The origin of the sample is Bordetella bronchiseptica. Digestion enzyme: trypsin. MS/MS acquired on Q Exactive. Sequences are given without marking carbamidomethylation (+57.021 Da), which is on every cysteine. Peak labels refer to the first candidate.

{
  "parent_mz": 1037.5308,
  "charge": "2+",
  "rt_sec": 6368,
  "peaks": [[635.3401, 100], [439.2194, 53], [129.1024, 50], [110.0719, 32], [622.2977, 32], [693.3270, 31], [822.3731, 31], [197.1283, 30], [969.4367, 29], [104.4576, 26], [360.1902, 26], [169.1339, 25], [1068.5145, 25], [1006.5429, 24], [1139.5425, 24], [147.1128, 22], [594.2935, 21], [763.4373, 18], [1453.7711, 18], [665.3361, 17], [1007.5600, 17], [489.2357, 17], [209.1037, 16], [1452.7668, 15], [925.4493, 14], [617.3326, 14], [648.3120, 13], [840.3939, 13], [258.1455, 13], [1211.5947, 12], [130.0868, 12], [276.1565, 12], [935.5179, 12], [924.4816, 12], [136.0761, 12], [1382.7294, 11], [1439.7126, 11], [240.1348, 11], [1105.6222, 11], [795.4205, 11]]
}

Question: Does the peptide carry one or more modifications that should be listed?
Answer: Modifications to report: none.

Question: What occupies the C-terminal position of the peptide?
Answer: Lysine, symbol K.

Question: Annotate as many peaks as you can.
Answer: y1 +K 147.1128, y2 +E 276.1565, y3 +Y 439.2194, y5 +PV 635.3401, y6 +K 763.4373, y8 +AT 935.5179, y9 +A 1006.5429, y10 +V 1105.6222, y13 +AEF 1452.7668, y14²⁺ +H 795.4205, b6 622.2977, b7 +A 693.3270, b8 +E 822.3731, b9 +F 969.4367, b10 +V 1068.5145, b11 +A 1139.5425, b14 +ATK 1439.7126, y1-H2O 129.1024, y1-NH3 130.0868, y2-H2O 258.1455, y5-H2O 617.3326, a7 665.3361, int(PV-CO) 169.1339, int(PV) 197.1283, int(HA) 209.1037, int(PVY) 360.1902, int(PVYE) 489.2357, imm H 110.0719, imm Y 136.0761, y13 isotope 1453.7711

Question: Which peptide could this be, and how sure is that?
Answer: {"LDAGQHAEFVAATKPVYEK": 0.99}

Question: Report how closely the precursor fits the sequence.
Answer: The theoretical m/z is 1037.5338, which gives an error of -2.9 ppm.

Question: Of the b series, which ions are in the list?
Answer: b6, b7, b8, b9, b10, b11 and b14.

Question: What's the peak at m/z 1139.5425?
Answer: That peak, m/z 1139.5425, is b11: the first 11 residues (LDAGQHAEFVA), charge 1+.

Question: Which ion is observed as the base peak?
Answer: What appears at m/z 635.3401 is y5, namely the last 5 residues (PVYEK), charge 1+.